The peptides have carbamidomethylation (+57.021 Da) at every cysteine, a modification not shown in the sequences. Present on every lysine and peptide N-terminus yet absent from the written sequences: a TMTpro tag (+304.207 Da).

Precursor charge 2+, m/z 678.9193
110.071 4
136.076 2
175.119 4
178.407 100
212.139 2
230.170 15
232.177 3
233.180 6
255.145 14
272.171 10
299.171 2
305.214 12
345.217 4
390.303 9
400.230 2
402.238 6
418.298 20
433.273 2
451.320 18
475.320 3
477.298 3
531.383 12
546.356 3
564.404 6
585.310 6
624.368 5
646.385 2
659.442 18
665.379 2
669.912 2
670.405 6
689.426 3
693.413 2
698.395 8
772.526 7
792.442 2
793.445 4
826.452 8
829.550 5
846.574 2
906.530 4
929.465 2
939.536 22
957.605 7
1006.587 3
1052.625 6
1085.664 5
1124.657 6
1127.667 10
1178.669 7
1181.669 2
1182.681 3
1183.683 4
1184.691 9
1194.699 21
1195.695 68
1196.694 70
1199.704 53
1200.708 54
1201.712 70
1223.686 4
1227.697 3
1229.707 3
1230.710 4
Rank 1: LLQLGQQPR
Confidence in the match: high
Modified residues: only the fixed ones
Formula: C54[13C]7H106N16[15N]2O16
Calculated monoisotopic mass: 1355.8210 Da
Intensity explained: 23%
Protein: Plakophilin-3 (PKP3, Q9Y446)
Location: 54-62
Taxon: Homo sapiens
Order taken from the database: none
Matched peaks:
- 175.119: y1
- 255.145: y2-NH3
- 272.171: y2
- 299.171: int QLG
- 305.214: cleaved tag
- 390.303: a1
- 400.230: y3
- 418.298: b1
- 531.383: b2
- 585.310: y5
- 659.442: b3
- 669.912: precursor-H2O++
- 670.405: precursor-NH3++
- 698.395: y6
- 772.526: b4
- 826.452: y7
- 829.550: b5
- 939.536: y8
- 957.605: b6
- 1085.664: b7

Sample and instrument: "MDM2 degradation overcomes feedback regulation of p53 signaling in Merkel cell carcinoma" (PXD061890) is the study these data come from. Species: Homo sapiens. The peptides result from digestion with trypsin. Tandem mass spectra were obtained on Orbitrap Fusion Lumos by means of HCD fragmentation.